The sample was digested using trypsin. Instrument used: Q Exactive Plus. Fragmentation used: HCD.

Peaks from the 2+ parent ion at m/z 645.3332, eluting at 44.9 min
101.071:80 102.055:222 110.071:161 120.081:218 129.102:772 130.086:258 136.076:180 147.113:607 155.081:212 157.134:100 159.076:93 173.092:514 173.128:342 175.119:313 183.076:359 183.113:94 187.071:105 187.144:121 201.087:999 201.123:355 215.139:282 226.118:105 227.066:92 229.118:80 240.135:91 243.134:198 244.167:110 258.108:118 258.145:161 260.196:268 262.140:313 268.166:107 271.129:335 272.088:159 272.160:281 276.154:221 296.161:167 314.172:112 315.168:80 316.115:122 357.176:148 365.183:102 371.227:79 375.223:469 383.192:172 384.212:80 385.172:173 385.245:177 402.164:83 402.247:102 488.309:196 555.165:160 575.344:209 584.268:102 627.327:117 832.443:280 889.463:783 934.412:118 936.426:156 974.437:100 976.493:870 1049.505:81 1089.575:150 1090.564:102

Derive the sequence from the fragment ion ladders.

At charge 2+, a precursor m/z of 645.3332 gives a neutral mass of 1288.652 Da.

In the y series, reading runs from the C-terminus and begins at water plus a proton (19.018):
y1 147.113: +128.095 = K
y2 276.154: +129.041 = E
y3 375.223: +99.069 = V
y4 488.309: +113.086 = L/I
y5 575.344: +87.035 = S
y(n) 832.443: +257.099 = a gap that fits A + W, or C(+57.02) + P, or E + Q (order open)
y(n) 889.463: +57.020 = G
y(n) 976.493: +87.030 = S
y(n) 1089.575: +113.082 = L/I
Mass difference, last y ion to MH+: 200.08 = a gap that fits A + E (order open)

The b series goes from the N-terminus, and its starting value is a proton (1.007):
b2 201.087: +200.080 = a gap that fits A + E (order open)
b3 314.172: +113.085 = L/I

The steps fix <gap 200.080>LSG<gap 257.099>SLVEK, where a mass stands for residues that they leave open. Each L may be isoleucine.

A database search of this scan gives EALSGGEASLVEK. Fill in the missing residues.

EA weighs 200.080, for the gap of 200.080.
GEA weighs 257.101, for the gap of 257.099.
Peptide mass: 1288.651 Da (calculated).

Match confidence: confident
Labelled peaks: 102.06 = a1, 129.10 = y1-H2O, 130.09 = y1-NH3, 147.11 = y1, 159.08 = internal AS, 173.09 = a2, 173.13 = internal LS-CO, 183.08 = b2-H2O, 183.11 = internal LS-H2O, 187.07 = internal GE, 201.09 = b2, 201.12 = internal LS, 229.12 = internal VE, 258.11 = internal GEA, 258.15 = y2-H2O, 272.16 = internal ALS, 276.15 = y2, 296.16 = b3-H2O, 314.17 = b3, 315.17 = internal LSGG, 371.23 = internal ASLV, 375.22 = y3, 383.19 = b4-H2O, 488.31 = y4, 575.34 = y5, 832.44 = y8, 889.46 = y9, 976.49 = y10, 1089.58 = y11